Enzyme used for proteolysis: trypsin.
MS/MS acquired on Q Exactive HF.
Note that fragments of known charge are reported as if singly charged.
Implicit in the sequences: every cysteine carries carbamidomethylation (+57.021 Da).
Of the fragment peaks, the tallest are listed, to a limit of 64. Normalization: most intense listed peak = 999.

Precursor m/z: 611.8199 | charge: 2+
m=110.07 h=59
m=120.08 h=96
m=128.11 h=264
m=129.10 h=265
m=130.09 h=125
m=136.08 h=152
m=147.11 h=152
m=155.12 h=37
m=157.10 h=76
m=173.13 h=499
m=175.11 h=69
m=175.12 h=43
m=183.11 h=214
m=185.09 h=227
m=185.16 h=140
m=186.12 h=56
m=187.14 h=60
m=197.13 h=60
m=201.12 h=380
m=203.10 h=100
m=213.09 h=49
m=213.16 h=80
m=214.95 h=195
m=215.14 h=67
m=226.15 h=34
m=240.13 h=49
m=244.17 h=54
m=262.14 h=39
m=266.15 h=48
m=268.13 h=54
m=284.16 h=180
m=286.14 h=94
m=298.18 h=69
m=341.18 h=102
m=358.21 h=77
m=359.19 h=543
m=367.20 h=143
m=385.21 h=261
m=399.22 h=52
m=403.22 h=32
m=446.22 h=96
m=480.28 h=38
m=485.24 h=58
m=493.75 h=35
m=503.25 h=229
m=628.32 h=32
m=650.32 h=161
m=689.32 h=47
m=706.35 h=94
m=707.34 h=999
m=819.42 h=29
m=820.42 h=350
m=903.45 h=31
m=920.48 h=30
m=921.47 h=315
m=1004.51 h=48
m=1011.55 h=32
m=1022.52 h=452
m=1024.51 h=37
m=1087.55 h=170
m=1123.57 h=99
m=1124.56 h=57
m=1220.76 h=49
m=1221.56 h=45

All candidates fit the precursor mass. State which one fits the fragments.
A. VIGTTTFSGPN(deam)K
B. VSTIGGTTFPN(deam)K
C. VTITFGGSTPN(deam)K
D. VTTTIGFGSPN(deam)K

Selected: D, VTTTIGFGSPN(deam)K. Matching the b and y ions to the spectrum gives 7 for A, 4 for B, 6 for C and 13 for D.

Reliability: almost certain
Peak identities: 147.11 y1 | 262.14 y2 | 359.19 y3 | 446.22 y4 | 503.25 y5 | 650.32 y6 | 707.34 y7 | 820.42 y8 | 921.47 y9 | 1022.52 y10 | 1123.57 y11 | 201.12 b2 | 403.22 b4 | 129.10 y1-H2O | 130.09 y1-NH3 | 341.18 y3-H2O | 485.24 y5-H2O | 689.32 y7-H2O | 903.45 y9-H2O | 1004.51 y10-H2O | 183.11 b2-H2O | 284.16 b3-H2O | 385.21 b4-H2O | 173.13 a2 | 157.10 int SP-CO | 175.11 int TT-CO | 185.09 int SP | 187.14 int TI-CO | 197.13 int TI-H2O | 203.10 int TT | 213.09 int PN(deam) | 215.14 int TI | 120.08 imm. F